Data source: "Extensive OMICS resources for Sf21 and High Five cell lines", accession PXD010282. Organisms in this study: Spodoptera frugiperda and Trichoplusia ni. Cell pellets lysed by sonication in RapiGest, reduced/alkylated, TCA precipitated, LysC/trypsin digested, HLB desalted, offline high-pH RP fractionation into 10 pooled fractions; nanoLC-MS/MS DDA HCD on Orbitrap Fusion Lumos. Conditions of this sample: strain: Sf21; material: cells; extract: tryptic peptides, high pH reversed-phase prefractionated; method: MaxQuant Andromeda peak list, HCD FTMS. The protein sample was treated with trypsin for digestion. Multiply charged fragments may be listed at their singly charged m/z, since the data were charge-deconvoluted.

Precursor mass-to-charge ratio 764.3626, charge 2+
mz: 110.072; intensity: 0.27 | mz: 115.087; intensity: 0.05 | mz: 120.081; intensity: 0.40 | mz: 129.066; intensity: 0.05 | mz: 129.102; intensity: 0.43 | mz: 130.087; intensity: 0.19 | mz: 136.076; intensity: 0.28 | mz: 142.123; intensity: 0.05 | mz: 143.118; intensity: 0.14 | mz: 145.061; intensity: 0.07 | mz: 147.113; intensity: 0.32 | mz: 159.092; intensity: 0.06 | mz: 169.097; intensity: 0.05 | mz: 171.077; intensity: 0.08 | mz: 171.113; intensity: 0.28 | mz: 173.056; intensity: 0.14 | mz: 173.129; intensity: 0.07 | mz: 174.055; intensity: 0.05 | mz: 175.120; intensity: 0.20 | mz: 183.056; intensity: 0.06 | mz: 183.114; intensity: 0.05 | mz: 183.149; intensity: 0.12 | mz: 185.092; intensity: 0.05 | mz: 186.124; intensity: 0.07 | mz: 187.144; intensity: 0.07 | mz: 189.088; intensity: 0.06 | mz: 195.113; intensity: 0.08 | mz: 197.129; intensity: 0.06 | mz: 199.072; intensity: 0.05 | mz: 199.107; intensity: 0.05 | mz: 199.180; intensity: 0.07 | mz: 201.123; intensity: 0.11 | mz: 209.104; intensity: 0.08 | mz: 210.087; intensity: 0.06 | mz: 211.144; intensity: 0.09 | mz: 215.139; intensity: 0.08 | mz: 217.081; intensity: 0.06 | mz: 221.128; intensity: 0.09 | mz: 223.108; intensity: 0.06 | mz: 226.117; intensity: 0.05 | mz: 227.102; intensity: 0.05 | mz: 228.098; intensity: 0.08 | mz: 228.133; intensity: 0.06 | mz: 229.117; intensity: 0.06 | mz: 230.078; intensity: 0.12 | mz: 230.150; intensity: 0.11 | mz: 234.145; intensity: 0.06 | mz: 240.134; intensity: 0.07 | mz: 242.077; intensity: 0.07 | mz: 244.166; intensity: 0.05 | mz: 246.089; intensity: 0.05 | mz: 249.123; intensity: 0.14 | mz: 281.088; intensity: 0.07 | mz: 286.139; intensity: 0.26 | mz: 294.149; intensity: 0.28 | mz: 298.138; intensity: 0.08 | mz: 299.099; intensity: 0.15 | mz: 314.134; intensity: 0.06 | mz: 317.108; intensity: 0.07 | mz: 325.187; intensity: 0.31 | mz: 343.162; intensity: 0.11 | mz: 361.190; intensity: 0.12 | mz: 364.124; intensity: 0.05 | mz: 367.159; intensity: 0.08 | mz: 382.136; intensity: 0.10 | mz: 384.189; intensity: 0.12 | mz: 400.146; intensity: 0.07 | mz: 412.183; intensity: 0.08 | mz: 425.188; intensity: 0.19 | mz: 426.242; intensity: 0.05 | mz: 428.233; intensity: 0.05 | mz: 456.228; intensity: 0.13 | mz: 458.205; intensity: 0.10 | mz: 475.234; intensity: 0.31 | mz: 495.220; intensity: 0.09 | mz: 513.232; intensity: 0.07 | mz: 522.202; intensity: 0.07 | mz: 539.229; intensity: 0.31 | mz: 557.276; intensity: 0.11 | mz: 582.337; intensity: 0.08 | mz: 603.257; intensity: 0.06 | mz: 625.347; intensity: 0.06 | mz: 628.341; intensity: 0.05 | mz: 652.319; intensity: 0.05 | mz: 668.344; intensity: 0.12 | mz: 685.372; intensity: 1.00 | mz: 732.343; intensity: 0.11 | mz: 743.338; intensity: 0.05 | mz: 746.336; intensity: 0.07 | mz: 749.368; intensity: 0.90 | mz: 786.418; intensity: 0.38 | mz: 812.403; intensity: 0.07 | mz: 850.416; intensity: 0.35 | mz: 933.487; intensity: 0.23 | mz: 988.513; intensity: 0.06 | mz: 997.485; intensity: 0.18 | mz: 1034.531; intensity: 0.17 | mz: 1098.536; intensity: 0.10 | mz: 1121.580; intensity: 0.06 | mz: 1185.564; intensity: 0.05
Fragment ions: 147.113 y1+, 294.149 y2+, 425.188 y3+, 539.229 y4+, 652.319 y5+, 749.368 y6+, 850.416 y7+, 997.485 y8+, 1098.536 y9+, 1185.564 y10+, 171.113 b2+, 286.139 b3+, 343.162 b4+, 129.102 y1-H2O+, 130.087 y1-NH3+, 230.150 y2-CH4SO+, 361.190 y3-CH4SO+, 475.234 y4-CH4SO+, 522.202 y4-NH3+, 685.372 y6-CH4SO+, 732.343 y6-NH3+, 786.418 y7-CH4SO+, 933.487 y8-CH4SO+, 1034.531 y9-CH4SO+, 412.183 b5-H2O+, 513.232 b6-H2O+, 143.118 a2+, 230.078 int(GDG), 317.108 int(GDGS), 325.187 int(PIN), 456.228 int(PINM), 120.081 F immonium
Assignment: LGDGSTFTPINMM[+15.9949]K
Confidence in the match: fairly high
PTMs: oxidation on M13
Formula: C65H106N16O22S2
Monoisotopic mass: 1526.7109 Da
Mass error: -0.2 ppm
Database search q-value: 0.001
Order taken from the database: L1-G2